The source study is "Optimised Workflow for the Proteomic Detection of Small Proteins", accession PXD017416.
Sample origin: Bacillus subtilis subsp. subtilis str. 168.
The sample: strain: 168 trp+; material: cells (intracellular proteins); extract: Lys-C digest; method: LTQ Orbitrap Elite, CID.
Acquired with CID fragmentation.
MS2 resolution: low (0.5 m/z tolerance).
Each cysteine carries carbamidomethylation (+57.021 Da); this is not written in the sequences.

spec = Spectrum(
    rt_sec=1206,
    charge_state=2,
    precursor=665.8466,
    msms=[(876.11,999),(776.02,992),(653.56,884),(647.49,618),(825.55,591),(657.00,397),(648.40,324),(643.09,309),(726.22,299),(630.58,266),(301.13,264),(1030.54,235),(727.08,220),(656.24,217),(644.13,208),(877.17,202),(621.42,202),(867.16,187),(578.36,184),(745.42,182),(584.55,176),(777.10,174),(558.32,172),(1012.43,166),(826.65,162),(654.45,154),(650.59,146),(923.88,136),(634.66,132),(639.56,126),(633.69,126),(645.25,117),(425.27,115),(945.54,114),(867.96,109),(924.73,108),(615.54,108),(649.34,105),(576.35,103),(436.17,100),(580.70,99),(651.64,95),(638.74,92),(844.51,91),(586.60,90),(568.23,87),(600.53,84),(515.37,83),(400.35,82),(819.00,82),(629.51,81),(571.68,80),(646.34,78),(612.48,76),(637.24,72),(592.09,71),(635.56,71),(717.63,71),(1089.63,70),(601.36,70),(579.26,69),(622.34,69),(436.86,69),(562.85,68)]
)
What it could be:
* VAAGSTVTEDVPGK - confident
Modified residues: none
Molecular formula: C56H95N15O22
Mass error: +0.8 ppm
Explained intensity: 14%
Backbone bonds with an ion: 7 of 13
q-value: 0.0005
Protein's organism: Bacillus subtilis
Peptide ends: one end was not made by the enzyme
Residues whose order the peaks leave open: V1-A3, G4-S5, T8-E9, P12-K14
Assignments: y3 (301.13); y4 (400.35); y5 (515.37); y7 (745.42); y8 (844.51); y9 (945.54); y11 (1089.63); b11 (1030.54); b7-H2O (568.23); b11-H2O (1012.43); p-H2O 2+ (657.00)